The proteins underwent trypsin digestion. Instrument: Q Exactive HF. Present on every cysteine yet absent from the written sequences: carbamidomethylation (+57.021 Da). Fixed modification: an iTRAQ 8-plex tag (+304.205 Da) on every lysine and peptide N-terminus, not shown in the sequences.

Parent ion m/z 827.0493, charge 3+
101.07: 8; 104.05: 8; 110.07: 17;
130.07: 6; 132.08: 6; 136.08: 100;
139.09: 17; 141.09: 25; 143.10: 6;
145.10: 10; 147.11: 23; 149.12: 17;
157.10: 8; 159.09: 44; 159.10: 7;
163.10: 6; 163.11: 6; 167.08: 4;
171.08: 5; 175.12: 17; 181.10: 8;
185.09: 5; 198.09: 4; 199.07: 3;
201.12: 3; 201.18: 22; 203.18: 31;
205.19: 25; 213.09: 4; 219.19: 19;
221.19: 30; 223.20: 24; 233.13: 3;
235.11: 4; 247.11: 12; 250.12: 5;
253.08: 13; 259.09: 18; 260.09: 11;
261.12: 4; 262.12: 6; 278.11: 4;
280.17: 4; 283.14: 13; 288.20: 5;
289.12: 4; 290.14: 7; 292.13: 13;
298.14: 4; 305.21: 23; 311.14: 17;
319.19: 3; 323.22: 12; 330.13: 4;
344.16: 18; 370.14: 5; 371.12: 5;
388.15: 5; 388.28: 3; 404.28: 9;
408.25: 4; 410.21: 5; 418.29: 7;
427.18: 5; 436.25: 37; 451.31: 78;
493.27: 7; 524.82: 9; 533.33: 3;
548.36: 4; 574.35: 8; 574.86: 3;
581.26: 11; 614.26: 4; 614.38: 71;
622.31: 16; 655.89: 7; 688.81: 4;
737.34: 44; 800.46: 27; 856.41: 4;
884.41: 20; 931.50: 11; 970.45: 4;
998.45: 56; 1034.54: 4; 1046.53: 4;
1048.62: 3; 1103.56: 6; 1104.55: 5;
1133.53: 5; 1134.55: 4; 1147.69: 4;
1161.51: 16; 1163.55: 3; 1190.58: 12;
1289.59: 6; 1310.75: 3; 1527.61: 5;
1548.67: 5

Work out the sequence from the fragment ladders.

For the precursor at m/z 827.0493 in charge state 3+, the neutral mass is 2478.126 Da.

y ladder from the C-terminus, baseline water + proton = 19.018:
y1 451.31: +432.29 = K(+304.21)
y2 614.38: +163.07 = Y
y3 800.46: +186.08 = W
y4 931.50: +131.04 = M
y5 1046.53: +115.03 = D
y6 1103.56: +57.03 = G
y7 1190.58: +87.02 = S
Remaining mass between the last y ion and MH+: 1288.55 = residues not identified by this step

The b-ion series, read from the N-terminus, with a start of 1.007 (one proton):
b1 436.25: +435.24 = M with the terminal +304.21
b2 493.27: +57.02 = G
b3 622.31: +129.04 = E
b4 737.34: +115.03 = D
b5 884.41: +147.07 = F
b6 998.45: +114.04 = N
b7 1161.51: +163.06 = Y
b? 1548.67: +387.16 = residues not identified by this step

Between the cleavages of b 1161.51 and y 1190.58, by the precursor mass: 128.05 = Q

The spectrum matches MGEDFNYQSGDMWYK, whose calculated mass is 2478.145 Da.

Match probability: 99%
Matched peaks: 101.07: Q immonium; 104.05: M immonium; 136.08: Y immonium; 159.09: W immonium; 250.12: int(NY-CO); 260.09: int(SGD); 262.12: int(FN); 278.11: int(NY); 292.13: int(YQ); 408.25: a1; 436.25: b1; 451.31: y1; 493.27: b2; 614.38: y2; 622.31: b3; 737.34: b4; 800.46: y3; 856.41: a5; 884.41: b5; 931.50: y4; 970.45: a6; 998.45: b6; 1046.53: y5; 1103.56: y6; 1161.51: b7; 1190.58: y7; 1289.59: b8; 1548.67: b11